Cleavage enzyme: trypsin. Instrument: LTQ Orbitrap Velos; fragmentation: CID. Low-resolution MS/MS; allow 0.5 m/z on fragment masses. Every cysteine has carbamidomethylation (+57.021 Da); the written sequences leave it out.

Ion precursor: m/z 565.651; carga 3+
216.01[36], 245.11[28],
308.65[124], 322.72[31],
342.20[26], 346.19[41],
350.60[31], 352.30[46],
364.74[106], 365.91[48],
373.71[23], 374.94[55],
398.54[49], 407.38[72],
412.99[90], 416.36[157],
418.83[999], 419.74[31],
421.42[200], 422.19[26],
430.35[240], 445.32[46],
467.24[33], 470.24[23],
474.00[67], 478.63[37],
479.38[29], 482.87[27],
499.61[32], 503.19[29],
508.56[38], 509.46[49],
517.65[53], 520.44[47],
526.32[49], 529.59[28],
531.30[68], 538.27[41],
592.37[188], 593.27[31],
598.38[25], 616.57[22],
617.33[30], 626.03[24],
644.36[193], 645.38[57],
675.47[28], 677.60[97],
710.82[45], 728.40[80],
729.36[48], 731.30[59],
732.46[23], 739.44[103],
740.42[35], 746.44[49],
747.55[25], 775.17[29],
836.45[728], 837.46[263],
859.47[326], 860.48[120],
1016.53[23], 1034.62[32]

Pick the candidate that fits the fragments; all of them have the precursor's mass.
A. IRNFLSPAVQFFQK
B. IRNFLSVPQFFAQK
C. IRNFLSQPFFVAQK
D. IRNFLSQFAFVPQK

(C)
Counting the matched b and y ions gives 12 for A, 11 for B, 20 for C and 13 for D.

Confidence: 0.99
Fragment annotation:
mz,ion
346.19,y3
418.83,y7 2+
421.42,b7-H2O 2+
430.35,b7 2+
445.32,y4
482.87,y8 2+
526.32,y9 2+
531.30,b4
592.37,y5
593.27,y5 13C
644.36,b5
645.38,b5 13C
675.47,b11 2+
739.44,y6
740.42,y6 13C
836.45,y7
837.46,y7 13C
859.47,b7
860.48,b7 13C